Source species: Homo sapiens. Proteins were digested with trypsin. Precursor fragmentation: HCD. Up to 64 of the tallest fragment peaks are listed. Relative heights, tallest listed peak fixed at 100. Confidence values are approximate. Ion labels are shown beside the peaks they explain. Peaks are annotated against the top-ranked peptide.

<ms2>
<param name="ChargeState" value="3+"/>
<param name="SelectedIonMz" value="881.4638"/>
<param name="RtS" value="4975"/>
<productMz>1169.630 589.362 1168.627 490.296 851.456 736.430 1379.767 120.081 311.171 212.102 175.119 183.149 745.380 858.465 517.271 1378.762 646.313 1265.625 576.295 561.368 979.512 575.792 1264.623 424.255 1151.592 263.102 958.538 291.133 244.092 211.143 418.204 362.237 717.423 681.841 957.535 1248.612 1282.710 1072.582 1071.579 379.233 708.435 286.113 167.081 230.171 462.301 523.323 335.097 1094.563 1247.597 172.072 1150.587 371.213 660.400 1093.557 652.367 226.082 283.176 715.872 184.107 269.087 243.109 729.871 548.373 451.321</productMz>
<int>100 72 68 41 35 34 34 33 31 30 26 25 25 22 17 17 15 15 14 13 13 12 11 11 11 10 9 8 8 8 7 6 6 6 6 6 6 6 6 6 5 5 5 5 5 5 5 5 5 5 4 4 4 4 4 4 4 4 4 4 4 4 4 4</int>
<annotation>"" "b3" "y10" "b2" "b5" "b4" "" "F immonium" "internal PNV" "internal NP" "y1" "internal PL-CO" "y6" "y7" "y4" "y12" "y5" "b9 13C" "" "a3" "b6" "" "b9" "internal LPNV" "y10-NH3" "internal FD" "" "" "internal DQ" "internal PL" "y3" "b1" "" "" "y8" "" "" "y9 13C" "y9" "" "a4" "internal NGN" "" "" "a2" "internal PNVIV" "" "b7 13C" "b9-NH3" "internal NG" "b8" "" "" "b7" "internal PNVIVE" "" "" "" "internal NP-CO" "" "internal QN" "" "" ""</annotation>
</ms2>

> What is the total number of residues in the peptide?
21 residues long.

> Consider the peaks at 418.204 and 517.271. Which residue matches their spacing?
Delta = 99.067; match: valine (V) (residue mass 99.068).

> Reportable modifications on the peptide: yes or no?
Yes (a TMTpro tag on the N-terminus).

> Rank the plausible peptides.
[+304.2071]-GQVFDQNGNPLPNVIVEVQDR - secure, 99%